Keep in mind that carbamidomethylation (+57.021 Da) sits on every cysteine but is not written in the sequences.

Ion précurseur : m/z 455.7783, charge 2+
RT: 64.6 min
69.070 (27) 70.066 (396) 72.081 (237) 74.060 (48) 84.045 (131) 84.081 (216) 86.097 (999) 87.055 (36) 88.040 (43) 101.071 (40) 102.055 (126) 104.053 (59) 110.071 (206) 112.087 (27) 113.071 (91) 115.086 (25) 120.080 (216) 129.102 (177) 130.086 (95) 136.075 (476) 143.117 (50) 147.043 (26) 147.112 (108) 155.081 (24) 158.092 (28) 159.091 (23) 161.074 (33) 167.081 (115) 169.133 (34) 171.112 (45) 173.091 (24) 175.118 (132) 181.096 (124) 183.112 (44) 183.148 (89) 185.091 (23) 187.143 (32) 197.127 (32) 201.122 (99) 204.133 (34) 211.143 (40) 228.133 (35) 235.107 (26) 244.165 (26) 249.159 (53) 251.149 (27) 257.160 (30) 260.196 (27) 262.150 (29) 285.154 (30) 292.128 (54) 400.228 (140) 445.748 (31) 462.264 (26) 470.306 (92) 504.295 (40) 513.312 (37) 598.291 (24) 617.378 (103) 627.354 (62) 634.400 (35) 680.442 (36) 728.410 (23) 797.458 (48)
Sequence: IGLNLPAGR
Estimated confidence: probable
Close rivals: LGLNLPAGR (outside chance)
The I/L forms fit the peaks equally well.
Explained intensity: 35% | Bonds covered: 6 of 8
Labelled peaks (top candidate):
69.070 (27)(?) 70.066 (396)(imm. P) 72.081 (237)(?) 74.060 (48)(?) 84.045 (131)(?) 84.081 (216)(?) 86.097 (999)(imm. L/I) 87.055 (36)(imm. N) 88.040 (43)(?) 101.071 (40)(?) 102.055 (126)(?) 104.053 (59)(?) 110.071 (206)(?) 112.087 (27)(imm. R-NH3) 113.071 (91)(?) 115.086 (25)(?) 120.080 (216)(?) 129.102 (177)(?) 130.086 (95)(?) 136.075 (476)(?) 143.117 (50)(a2) 147.043 (26)(?) 147.112 (108)(?) 155.081 (24)(?) 158.092 (28)(y1-NH3) 159.091 (23)(?) 161.074 (33)(?) 167.081 (115)(?) 169.133 (34)(?) 171.112 (45)(b2) 173.091 (24)(?) 175.118 (132)(y1) 181.096 (124)(?) 183.112 (44)(?) 183.148 (89)(?) 185.091 (23)(?) 187.143 (32)(?) 197.127 (32)(?) 201.122 (99)(?) 204.133 (34)(?) 211.143 (40)(?) 228.133 (35)(?) 235.107 (26)(?) 244.165 (26)(?) 249.159 (53)(?) 251.149 (27)(?) 257.160 (30)(y5++) 260.196 (27)(?) 262.150 (29)(?) 285.154 (30)(internal-GLN) 292.128 (54)(?) 400.228 (140)(y4) 445.748 (31)(?) 462.264 (26)(?) 470.306 (92)(?) 504.295 (40)(?) 513.312 (37)(y5) 598.291 (24)(?) 617.378 (103)(?) 627.354 (62)(y6) 634.400 (35)(?) 680.442 (36)(?) 728.410 (23)(?) 797.458 (48)(y8)

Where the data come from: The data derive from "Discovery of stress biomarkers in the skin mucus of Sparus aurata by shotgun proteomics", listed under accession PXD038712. The sample analysed here came from Sparus aurata. Conditions of this sample: material: skin mucus; treatment: hypoxia. The peptides result from digestion with trypsin. Instrument: Q Exactive.